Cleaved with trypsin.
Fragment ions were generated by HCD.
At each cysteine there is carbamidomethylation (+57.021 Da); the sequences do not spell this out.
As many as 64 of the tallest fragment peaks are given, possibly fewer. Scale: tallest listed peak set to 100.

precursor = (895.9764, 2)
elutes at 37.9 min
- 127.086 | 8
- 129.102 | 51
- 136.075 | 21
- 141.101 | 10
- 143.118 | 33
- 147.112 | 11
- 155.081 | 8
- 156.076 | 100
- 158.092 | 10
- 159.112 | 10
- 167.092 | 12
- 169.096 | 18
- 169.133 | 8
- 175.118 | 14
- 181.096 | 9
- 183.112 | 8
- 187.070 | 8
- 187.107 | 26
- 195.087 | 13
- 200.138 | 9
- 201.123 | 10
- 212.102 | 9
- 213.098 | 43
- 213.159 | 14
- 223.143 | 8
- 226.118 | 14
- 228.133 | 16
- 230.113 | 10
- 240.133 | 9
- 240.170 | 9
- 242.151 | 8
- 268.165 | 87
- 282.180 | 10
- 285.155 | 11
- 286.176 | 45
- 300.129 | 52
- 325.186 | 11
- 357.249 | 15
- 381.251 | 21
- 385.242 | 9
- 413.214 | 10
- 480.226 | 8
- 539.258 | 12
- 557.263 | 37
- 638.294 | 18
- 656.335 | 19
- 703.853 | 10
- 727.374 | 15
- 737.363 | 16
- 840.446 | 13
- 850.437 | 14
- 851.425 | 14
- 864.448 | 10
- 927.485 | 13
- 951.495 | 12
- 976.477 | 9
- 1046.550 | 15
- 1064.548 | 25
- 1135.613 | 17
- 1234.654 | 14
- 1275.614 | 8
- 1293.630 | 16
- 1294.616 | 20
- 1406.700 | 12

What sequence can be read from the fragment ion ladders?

Precursor m/z 895.9764 at 2+ works out to 1789.938 Da neutral mass.

y series read C-terminus first; origin at water plus a proton (19.018):
y1 156.076: +137.058 = H
y2 213.098: +57.022 = G
y3 300.129: +87.031 = S
y4 413.214: +113.085 = L/I
y6 557.263: +144.049 = maybe G + S; order not shown
y7 656.335: +99.072 = V
y8 727.374: +71.039 = A
y9 840.446: +113.072 = L/I
y10 927.485: +87.039 = S
y11 1064.548: +137.063 = H
y? 1293.630: +229.082 = maybe D + N; order not shown
y? 1406.700: +113.070 = L/I
Remaining mass between the last y ion and MH+: 384.25 = a gap, not read here

b series read N-terminus first; origin at a proton (1.007):
b2 187.107: +186.100 = maybe S + V; order not shown
b3 286.176: +99.069 = V
b4 385.242: +99.066 = V
b? 864.448: +479.206 = a gap, not read here
b? 951.495: +87.047 = S
b? 1135.613: +184.118 = maybe A + L/I; order not shown

That gives [gap 186.100]VVL[gap 229.082]HSLAV[gap 144.049]LSGH; these steps do not settle the rest. I and L are not distinguished.

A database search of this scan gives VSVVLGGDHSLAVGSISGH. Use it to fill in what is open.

The gap of 186.100 is VS, calculated 186.100.
The gap of 229.082 is GGD, calculated 229.070.
The gap of 144.049 is GS, calculated 144.053.
Its calculated mass is 1789.932 Da, and the precursor gives 1789.938.

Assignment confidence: 0.99
Fragment ions:
- y1, 156.076
- b3-H2O, 268.165
- y3, 300.129
- b3, 286.176
- y2, 213.098
- y6, 557.263
- b2, 187.107
- y11, 1064.548
- y7, 656.335
- b2-H2O, 169.096
- b12, 1135.613
- y14, 1293.630
- internal LGG, 228.133
- b11-H2O, 1046.550
- y8, 727.374
- a4, 357.249
- internal VL, 213.159
- y10, 927.485
- y9, 840.446
- y2-H2O, 195.087
- y15, 1406.700
- b10, 951.495
- y6-H2O, 539.258
- y4, 413.214
- internal SL, 201.123
- b9, 864.448
- a2, 159.112
- y15++, 703.853
- b4, 385.242
- y14-H2O, 1275.614
- internal SL-H2O, 183.112